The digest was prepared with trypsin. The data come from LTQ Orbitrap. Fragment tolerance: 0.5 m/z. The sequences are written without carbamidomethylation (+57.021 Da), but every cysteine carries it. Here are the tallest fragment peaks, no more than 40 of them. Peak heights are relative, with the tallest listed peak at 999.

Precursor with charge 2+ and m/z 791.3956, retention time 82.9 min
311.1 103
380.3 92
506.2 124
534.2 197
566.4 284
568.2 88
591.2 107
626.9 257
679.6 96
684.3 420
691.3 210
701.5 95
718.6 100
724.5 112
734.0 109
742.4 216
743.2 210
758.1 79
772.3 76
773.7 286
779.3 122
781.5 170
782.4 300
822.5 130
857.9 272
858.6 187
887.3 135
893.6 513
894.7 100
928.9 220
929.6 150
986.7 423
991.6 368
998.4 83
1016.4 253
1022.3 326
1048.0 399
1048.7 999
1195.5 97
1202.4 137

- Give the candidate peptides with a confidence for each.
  {"DVDGFGPTNIGELNK[Label:13C(6)]": "99%"}

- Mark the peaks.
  [(380.3, "y3"), (506.2, "a5"), (534.2, "b5"), (566.4, "y5"), (591.2, "b6"), (626.9, "y12(2+)"), (679.6, "y6"), (684.3, "y13(2+)"), (734.0, "y14(2+)"), (772.3, "b8-NH3"), (782.4, "prec-H2O(2+)"), (991.6, "y9"), (998.4, "b10-H2O"), (1016.4, "b10"), (1048.7, "y10"), (1195.5, "y11"), (1202.4, "b12")]

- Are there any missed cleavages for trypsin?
  Zero.

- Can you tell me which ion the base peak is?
  Peak m/z 1048.7 -> y10: the last 10 residues (GPTNIGELNK), charge 1+.

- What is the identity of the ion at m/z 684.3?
  m/z 684.3 represents y13(2+), namely the last 13 residues (DGFGPTNIGELNK), charge 2+.

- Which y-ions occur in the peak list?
  y3, y5, y6, y9, y10, y11, y12, y13 and y14.